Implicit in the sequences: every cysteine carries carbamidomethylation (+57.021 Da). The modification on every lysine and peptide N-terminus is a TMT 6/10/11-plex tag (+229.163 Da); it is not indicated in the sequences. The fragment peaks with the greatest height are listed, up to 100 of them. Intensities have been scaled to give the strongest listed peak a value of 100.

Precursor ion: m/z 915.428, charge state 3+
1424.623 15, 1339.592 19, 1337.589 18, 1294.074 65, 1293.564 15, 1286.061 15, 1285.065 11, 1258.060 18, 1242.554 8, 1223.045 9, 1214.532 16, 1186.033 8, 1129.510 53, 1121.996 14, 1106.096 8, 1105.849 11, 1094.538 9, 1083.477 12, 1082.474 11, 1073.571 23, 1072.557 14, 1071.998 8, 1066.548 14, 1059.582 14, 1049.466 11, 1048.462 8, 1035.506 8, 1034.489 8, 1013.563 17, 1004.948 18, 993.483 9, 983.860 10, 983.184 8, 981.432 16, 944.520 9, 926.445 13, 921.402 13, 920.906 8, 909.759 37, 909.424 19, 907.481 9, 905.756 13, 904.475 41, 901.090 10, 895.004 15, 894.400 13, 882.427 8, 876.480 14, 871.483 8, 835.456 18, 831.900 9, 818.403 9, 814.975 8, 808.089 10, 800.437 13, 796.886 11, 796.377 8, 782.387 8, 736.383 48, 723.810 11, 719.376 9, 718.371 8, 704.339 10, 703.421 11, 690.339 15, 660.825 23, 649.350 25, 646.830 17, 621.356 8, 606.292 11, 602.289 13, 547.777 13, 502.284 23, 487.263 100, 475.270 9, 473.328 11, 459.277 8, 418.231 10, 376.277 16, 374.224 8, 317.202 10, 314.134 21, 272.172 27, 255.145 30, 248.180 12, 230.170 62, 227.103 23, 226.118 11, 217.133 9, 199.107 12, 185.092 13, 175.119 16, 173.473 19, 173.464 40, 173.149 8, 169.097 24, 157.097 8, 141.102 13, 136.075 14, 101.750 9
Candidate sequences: {"SGQFSPAPAPESPSATSYEDSQPR + a sodium ion in place of a proton (+21.982 Da) (site open)": 0.90}
Neutral mass: 2743.262 Da
Marked peaks: y4 = 487.26, cleaved tag = 230.17, b5 = 736.38, b7 = 904.48, p-NH3+++ = 909.76, y2-NH3 = 255.15, y2 = 272.17, b4 = 649.35, b3 = 502.28, p-H2O+++ = 909.42, y19++ = 1004.95, y12 = 1337.59, y8 = 981.43, y23++ = 1214.53, y1 = 175.12, y13 = 1424.62, y21++ = 1122.00, a7 = 876.48, Y immonium = 136.08, b9 = 1072.56, y5 = 602.29, y7 = 894.40, y17++ iso1 = 921.40, y9 iso1 = 1083.48, y9 = 1082.47, b1 = 317.20, a4 = 621.36, b2 = 374.22, y20++ = 1048.46, y22++ = 1186.03, b5-H2O = 718.37, y17++ = 920.91

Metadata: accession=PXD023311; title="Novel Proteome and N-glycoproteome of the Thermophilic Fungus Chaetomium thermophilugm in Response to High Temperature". The sample under study is from Thermochaetoides thermophila. Experimental condition: strain: CGMCC 3.17990; material: mycelium; medium: CCM medium; time: 3 days growth; temperature: 30, 50 and 55 °C mixed in one TMT set; fraction: 2. For digestion, trypsin was used. The fragmentation method was HCD, and the measurements were made on Q Exactive Plus.